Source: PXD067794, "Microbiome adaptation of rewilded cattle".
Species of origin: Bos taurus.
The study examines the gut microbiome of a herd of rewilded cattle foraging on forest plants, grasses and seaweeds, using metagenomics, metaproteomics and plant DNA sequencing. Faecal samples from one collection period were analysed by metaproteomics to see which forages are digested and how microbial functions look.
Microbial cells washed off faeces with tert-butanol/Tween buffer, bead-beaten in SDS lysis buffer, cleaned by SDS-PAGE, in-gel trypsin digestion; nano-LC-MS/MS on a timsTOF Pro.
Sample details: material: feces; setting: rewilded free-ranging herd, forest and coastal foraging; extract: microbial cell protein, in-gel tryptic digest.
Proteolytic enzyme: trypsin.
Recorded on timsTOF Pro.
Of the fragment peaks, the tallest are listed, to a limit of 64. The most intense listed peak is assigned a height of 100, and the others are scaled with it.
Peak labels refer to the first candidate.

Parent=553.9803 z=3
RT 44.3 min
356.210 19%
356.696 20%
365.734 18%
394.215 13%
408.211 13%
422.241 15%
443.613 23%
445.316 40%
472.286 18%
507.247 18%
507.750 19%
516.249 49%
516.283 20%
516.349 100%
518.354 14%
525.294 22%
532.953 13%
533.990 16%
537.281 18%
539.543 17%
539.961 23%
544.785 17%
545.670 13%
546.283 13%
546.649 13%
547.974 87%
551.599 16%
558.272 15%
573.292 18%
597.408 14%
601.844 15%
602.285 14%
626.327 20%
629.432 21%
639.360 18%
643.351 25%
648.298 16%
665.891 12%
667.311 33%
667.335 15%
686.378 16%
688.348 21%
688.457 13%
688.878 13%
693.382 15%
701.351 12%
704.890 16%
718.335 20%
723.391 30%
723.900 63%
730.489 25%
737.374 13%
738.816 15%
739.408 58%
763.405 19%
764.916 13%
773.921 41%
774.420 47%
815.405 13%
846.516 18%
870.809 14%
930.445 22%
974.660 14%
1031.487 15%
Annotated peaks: {"b7(2+)": 408.211, "y4": 445.316, "b9-H2O(2+)": 507.247, "b9-H2O(2+) M+1": 507.750, "b9(2+)": 516.249, "y14(3+)": 516.283, "y5": 516.349, "p-H2O(3+)": 547.974, "b5": 573.292, "y11(2+)": 601.844, "y6": 629.432, "y12(2+)": 665.891, "b6": 686.378, "y13(2+)": 723.391, "y7": 730.489, "y14-H2O(2+)": 764.916, "y14(2+)": 773.921, "y14(2+) M+1": 774.420, "b7": 815.405, "b8": 930.445, "b9": 1031.487}
Peptide: LTDKDIEDTLAGIKK (prob. 99%)
Calculated mass: 1658.9091 Da
Precursor error: +6.0 ppm
Explained intensity: 44%
Backbone bonds with an ion: 11 of 14
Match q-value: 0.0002
Species: Bos taurus
Residues whose order the peaks leave open: G12-K15